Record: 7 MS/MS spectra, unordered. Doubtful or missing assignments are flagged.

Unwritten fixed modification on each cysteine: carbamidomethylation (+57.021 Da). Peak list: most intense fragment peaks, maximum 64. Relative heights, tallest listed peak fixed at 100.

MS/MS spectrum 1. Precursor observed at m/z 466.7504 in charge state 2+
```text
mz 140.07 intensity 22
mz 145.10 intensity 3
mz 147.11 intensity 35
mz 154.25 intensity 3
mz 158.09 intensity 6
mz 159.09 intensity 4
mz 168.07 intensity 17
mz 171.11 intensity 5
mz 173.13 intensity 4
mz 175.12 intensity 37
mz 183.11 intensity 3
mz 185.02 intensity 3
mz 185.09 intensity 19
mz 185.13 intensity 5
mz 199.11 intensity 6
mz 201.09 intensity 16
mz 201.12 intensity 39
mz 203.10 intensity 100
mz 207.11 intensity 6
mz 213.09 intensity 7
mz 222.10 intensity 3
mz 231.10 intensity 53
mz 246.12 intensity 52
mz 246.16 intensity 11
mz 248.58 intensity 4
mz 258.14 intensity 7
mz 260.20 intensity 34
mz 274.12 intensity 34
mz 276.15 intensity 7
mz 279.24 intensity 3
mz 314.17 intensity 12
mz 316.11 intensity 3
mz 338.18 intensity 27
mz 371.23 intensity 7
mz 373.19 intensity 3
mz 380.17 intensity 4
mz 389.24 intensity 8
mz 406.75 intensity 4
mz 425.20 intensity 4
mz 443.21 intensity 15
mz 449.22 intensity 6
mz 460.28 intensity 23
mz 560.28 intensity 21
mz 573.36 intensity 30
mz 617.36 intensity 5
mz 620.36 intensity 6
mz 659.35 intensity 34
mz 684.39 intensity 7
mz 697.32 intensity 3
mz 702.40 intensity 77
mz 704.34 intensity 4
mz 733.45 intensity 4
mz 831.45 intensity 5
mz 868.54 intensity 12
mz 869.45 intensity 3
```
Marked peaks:
y(1)+	147.11
y(2)+	260.20
y(3)+	389.24
y(4)+	460.28
y(5)+	573.36
y(6)+	702.40
y(7)+	831.45
b(2)+	231.10
y(3)-H2O+	371.23
y(6)-H2O+	684.39
b(2)-H2O+	213.09
a(2)+	203.10
int(LA)	185.13
int(AE)	201.09
int(ELA)	314.17
int(EELA)	443.21
Top candidate: TEELAELK
Match probability: 98%
Lower-ranked matches: none close
Intensity explained: 50%

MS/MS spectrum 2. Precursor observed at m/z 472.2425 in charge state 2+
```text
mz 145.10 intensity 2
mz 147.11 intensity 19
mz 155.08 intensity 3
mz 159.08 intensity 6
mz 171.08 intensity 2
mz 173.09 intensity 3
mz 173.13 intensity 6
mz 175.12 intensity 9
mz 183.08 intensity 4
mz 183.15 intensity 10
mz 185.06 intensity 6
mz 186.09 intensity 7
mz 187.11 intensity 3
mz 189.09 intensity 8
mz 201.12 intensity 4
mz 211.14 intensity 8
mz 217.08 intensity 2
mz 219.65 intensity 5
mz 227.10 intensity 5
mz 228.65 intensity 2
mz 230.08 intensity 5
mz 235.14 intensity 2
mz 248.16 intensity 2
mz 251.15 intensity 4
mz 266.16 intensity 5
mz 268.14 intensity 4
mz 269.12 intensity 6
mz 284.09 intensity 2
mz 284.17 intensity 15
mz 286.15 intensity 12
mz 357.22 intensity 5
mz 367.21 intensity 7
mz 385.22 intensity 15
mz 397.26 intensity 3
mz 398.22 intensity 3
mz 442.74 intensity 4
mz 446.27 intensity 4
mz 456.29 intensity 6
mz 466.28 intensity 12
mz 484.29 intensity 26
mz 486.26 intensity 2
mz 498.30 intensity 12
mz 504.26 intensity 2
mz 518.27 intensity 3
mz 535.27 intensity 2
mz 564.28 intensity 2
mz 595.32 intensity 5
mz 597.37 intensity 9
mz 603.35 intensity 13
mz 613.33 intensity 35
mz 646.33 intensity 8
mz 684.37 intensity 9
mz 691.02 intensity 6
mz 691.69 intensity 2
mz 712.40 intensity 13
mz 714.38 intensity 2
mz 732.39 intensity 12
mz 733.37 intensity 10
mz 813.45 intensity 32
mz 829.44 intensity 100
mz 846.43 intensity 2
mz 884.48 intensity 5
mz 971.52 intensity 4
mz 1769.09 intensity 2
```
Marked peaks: no ion series assigned
Top candidate: not identified

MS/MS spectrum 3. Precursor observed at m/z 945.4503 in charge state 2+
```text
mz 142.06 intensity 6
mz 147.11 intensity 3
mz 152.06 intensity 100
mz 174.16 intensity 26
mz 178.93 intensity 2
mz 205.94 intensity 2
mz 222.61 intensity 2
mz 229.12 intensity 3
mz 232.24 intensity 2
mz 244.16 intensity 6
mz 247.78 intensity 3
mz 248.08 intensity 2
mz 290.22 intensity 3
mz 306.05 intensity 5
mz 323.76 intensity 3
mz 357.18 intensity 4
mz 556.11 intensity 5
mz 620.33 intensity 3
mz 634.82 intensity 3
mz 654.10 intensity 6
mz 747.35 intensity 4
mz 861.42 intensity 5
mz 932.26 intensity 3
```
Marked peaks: no ion series assigned
Top candidate: not identified

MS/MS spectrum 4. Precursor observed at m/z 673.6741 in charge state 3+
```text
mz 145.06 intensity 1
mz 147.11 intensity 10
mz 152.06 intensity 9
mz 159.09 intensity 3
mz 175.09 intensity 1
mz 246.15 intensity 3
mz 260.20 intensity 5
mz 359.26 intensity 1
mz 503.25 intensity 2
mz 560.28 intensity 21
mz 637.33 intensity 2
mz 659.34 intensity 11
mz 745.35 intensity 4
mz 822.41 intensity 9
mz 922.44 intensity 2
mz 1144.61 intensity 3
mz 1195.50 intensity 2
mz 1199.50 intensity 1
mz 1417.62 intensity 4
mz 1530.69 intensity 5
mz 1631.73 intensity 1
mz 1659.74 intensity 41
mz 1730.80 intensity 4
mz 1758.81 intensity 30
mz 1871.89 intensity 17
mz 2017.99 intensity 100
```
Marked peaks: no ion series assigned
Top candidate: no reliable match

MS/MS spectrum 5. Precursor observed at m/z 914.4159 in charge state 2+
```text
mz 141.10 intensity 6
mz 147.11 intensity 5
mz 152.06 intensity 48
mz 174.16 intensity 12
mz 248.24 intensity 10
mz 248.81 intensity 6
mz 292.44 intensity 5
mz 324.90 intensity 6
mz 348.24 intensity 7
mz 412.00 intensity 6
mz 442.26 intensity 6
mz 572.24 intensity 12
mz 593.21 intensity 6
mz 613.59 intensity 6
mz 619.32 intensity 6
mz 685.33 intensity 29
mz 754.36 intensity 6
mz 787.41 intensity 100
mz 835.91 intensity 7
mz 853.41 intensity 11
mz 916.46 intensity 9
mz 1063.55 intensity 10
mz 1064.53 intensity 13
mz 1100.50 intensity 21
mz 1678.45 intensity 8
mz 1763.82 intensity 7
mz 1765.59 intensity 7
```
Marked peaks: no ion series assigned
Top candidate: no confident match

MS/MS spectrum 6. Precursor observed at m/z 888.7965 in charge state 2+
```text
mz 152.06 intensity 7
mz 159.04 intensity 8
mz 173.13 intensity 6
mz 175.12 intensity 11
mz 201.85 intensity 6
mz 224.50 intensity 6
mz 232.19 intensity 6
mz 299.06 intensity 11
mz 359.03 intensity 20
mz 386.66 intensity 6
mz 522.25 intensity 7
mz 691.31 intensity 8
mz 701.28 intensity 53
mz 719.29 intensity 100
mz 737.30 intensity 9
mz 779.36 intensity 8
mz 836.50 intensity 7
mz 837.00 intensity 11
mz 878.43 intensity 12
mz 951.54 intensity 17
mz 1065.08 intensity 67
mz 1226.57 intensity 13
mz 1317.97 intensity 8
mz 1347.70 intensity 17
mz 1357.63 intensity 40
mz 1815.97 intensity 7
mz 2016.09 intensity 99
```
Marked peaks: no ion series assigned
Top candidate: unknown

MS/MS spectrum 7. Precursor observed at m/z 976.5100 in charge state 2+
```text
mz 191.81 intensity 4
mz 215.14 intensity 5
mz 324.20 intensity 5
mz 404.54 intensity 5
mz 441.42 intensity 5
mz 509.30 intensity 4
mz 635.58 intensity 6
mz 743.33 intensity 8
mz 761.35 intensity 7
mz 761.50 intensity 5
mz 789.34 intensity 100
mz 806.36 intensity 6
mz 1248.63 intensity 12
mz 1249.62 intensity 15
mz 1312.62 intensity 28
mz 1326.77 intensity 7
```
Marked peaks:
y(7)+	806.36
y(11)+	1312.62
b(2)+	215.14
y(7)-NH3+	789.34
b(5)-H2O+	509.30
Top candidate: TLIAQLPVFYPGLM[+15.9949]GCR
Match probability: 60%
Lower-ranked matches: none close

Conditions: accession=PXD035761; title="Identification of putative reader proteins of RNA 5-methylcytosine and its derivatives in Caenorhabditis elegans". This one is from Caenorhabditis elegans. The proteins underwent trypsin digestion. What were the spectra measured on? Q Exactive. Note that fragments of known charge are reported as if singly charged.